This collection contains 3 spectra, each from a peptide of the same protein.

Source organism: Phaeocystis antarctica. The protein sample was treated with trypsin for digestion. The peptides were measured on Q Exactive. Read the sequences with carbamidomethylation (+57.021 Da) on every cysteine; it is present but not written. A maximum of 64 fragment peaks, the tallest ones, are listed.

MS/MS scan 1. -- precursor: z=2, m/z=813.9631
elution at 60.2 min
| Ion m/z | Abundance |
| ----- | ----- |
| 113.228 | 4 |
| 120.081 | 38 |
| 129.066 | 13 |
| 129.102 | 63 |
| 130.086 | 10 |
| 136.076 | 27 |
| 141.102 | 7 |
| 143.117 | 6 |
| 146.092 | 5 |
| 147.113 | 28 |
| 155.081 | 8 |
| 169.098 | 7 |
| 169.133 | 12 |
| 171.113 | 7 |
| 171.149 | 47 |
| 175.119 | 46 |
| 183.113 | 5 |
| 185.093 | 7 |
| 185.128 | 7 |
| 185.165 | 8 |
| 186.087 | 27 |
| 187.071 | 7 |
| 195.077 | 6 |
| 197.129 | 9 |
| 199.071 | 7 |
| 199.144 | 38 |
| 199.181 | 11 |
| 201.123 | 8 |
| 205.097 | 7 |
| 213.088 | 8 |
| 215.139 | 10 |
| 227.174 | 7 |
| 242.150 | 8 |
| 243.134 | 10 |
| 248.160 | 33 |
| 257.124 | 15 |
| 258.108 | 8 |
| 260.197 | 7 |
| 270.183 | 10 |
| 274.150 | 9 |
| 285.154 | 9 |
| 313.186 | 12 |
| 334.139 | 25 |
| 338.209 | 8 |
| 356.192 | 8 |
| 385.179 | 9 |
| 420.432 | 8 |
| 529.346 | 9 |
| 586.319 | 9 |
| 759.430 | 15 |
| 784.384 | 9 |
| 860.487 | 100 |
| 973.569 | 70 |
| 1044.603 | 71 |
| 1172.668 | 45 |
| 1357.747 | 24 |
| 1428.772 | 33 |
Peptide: VVAGQQAITTEQLLR - firm, 99%
Annotation: 129.066 (int(AG)), 143.117 (int(VA-CO)), 171.113 (int(VA)), 171.149 (a2), 175.119 (y1), 185.128 (int(AI)), 186.087 (int(GQ)), 197.129 (int(IT-H2O)), 199.144 (b2), 199.181 (int(LL-CO)), 215.139 (int(IT)), 227.174 (int(LL)), 242.150 (int(QL)), 257.124 (int(QQ)), 258.108 (int(EQ)), 270.183 (b3), 313.186 (int(QAI)), 356.192 (int(VAGQ)), 529.346 (y4), 759.430 (y6), 860.487 (y7), 973.569 (y8), 1044.603 (y9), 1172.668 (y10), 1357.747 (y12), 1428.772 (y13)

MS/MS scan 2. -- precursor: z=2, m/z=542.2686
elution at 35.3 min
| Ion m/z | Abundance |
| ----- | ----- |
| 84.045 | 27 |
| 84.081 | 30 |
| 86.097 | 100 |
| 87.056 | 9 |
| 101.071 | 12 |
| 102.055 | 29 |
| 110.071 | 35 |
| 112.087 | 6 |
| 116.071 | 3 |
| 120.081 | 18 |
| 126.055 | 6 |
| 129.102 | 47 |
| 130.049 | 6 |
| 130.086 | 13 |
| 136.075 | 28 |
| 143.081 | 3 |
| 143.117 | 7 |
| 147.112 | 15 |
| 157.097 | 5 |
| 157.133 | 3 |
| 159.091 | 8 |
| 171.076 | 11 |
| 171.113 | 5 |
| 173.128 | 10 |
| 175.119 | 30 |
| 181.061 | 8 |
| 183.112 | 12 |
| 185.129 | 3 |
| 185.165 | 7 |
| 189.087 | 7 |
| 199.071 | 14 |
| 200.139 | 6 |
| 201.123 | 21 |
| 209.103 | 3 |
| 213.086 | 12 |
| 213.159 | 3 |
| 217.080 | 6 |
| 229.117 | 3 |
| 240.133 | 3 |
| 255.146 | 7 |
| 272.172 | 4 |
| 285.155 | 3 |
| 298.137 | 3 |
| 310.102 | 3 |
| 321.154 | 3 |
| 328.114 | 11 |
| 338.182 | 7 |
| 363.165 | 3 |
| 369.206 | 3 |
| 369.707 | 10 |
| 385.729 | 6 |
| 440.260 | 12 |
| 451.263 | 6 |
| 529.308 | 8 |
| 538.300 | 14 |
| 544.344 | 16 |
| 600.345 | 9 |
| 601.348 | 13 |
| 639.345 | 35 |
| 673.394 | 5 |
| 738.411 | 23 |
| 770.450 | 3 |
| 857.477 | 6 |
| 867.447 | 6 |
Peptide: ESEVTSLYR - firm, 99%
Annotation: 84.045 (imm. E-H2O), 86.097 (imm. L/I), 102.055 (a1), 112.087 (imm. R-NH3), 136.075 (imm. Y), 173.128 (int(VT-CO)), 175.119 (y1), 183.112 (int(VT-H2O)), 189.087 (a2), 199.071 (b2-H2O), 201.123 (int(VT)), 217.080 (b2), 229.117 (int(EV)), 321.154 (y2-NH3), 328.114 (b3-H2O), 338.182 (y2), 369.707 (y6++), 451.263 (y3), 538.300 (y4), 639.345 (y5), 738.411 (y6), 867.447 (y7)

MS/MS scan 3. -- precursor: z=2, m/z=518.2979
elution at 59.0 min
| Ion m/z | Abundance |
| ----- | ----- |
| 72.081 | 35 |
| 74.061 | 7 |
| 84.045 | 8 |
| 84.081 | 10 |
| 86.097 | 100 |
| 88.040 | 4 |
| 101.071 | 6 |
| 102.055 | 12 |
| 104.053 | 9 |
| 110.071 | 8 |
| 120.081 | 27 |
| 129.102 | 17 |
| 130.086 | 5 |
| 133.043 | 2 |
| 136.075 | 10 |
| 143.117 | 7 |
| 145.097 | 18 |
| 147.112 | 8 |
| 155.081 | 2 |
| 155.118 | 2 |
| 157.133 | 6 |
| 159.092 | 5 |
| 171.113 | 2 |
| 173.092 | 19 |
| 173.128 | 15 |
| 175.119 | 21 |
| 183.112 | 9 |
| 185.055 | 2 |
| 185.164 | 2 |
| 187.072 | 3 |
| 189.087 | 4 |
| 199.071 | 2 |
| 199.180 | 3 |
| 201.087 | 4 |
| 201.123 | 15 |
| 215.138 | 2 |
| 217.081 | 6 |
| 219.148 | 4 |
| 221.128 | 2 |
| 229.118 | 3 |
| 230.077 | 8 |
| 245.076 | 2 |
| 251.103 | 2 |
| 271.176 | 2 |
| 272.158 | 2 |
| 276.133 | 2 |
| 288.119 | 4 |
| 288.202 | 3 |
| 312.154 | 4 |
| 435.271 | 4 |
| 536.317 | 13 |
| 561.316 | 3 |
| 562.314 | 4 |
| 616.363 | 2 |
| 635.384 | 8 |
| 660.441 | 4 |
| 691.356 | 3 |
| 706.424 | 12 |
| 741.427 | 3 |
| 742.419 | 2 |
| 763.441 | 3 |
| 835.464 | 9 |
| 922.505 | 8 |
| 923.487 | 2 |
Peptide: LSEAVTFLR - firm, 99%
Annotation: 72.081 (imm. V), 74.061 (imm. T), 84.045 (imm. E-H2O), 86.097 (imm. L/I), 102.055 (imm. E), 120.081 (imm. F), 143.117 (int(AV-CO)), 171.113 (int(AV)), 173.092 (int(EA-CO)), 173.128 (a2), 175.119 (y1), 183.112 (b2-H2O), 189.087 (int(SE-CO)), 199.071 (int(SE-H2O)), 201.087 (int(EA)), 201.123 (b2), 217.081 (int(SE)), 271.176 (y2-NH3), 272.158 (int(AVT)), 288.119 (int(SEA)), 288.202 (y2), 312.154 (b3-H2O), 435.271 (y3), 536.317 (y4), 635.384 (y5), 706.424 (y6), 835.464 (y7), 922.505 (y8)

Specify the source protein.
Uncharacterized protein (PANT1444_LOCUS19508, A0A7S0I1W4).

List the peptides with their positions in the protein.
VVAGQQAITTEQLLR (283-297), LSEAVTFLR (428-436), ESEVTSLYR (490-498).

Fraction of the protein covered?
33 of 557 residues (6%).